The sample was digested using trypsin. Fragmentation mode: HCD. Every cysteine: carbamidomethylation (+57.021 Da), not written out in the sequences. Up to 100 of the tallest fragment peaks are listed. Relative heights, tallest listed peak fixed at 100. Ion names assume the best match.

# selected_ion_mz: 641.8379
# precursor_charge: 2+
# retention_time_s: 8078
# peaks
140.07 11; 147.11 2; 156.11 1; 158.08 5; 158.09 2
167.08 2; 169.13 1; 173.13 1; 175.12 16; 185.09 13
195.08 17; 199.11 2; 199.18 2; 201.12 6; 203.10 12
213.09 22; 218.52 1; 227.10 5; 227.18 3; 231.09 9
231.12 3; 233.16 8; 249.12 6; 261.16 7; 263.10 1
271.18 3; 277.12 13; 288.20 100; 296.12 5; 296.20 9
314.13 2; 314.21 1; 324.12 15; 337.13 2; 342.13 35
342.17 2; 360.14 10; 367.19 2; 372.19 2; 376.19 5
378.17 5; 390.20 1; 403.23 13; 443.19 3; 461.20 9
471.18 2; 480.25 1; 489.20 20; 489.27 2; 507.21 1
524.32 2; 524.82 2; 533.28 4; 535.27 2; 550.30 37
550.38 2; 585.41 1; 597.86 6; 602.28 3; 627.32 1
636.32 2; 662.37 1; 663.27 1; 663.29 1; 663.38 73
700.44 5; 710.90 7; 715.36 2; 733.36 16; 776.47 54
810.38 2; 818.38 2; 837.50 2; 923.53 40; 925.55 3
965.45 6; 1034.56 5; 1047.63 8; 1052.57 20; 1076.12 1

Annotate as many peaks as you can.
y1-NH3	158.09
y1	175.12
internal LL-CO	199.18
a2	203.10
b2-H2O	213.09
internal LL	227.18
internal FL-CO	233.16
internal EF-CO	249.12
internal FL	261.16
internal FD	263.10
y2-NH3	271.18
internal EF	277.12
y2	288.20
b3-H2O	342.13
b3	360.14
internal EFL-H2O	372.19
internal LFD	376.19
internal TEF	378.17
internal EFL	390.20
y3	403.23
b4-H2O	489.20
b4	507.21
y4-NH3	533.28
y4	550.30
b5-H2O	602.28
y5	663.38
b6-H2O	715.36
y6	776.47
y7	923.53
y8-H2O	1034.56
y8	1052.57

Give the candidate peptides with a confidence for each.
ETEFLLFDLR
Assignment confidence: confident

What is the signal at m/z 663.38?
The peak at m/z 663.38 is the ion y5, which here means the last 5 residues (LFDLR), charge 1+.

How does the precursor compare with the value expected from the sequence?
Calculated m/z: 641.8375; error: +0.6 ppm.